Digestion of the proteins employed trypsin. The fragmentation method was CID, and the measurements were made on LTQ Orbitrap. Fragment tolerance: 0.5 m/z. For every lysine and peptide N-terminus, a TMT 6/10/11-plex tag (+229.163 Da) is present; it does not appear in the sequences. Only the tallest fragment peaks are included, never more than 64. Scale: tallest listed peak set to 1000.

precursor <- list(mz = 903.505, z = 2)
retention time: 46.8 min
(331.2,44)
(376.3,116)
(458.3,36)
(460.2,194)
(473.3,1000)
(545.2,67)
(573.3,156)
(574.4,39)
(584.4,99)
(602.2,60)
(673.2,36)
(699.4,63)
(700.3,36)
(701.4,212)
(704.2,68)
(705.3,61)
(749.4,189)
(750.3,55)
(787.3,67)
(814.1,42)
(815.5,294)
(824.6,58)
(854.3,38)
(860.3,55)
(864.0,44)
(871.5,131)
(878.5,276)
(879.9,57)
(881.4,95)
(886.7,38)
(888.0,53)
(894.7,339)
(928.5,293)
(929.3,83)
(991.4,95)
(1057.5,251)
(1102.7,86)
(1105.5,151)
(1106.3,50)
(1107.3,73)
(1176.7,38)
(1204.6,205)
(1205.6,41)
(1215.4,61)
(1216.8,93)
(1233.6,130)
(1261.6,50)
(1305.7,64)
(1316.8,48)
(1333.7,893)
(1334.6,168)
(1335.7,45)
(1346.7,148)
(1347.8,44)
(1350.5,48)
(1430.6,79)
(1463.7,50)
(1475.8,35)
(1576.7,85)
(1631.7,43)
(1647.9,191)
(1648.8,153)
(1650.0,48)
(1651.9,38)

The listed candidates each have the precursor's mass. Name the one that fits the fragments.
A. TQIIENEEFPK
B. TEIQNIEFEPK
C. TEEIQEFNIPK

B, which is TEIQNIEFEPK. A count of matched b and y ions gives 12 for A, 20 for B and 10 for C.

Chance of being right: 0.99
Fragment matches:
* 376.3 = y1 +K
* 473.3 = y2 +P
* 602.2 = y3 +E
* 749.4 = y4 +F
* 878.5 = y5 +E
* 991.4 = y6 +I
* 1105.5 = y7 +N
* 1233.6 = y8 +Q
* 1346.7 = y9 +I
* 1475.8 = y10 +E
* 331.2 = b1 +T
* 460.2 = b2 +E
* 573.3 = b3 +I
* 701.4 = b4 +Q
* 815.5 = b5 +N
* 928.5 = b6 +I
* 1057.5 = b7 +E
* 1204.6 = b8 +F
* 1333.7 = b9 +E
* 1430.6 = b10 +P
* 584.4 = y3-H2O
* 545.2 = a3
* 787.3 = a5
* 1176.7 = a8
* 1305.7 = a9
* 894.7 = p-H2O++
* 574.4 = b3 M+1
* 750.3 = y4 M+1
* 929.3 = b6 M+1
* 1205.6 = b8 M+1
* 1334.6 = b9 M+1
* 1347.8 = y9 M+1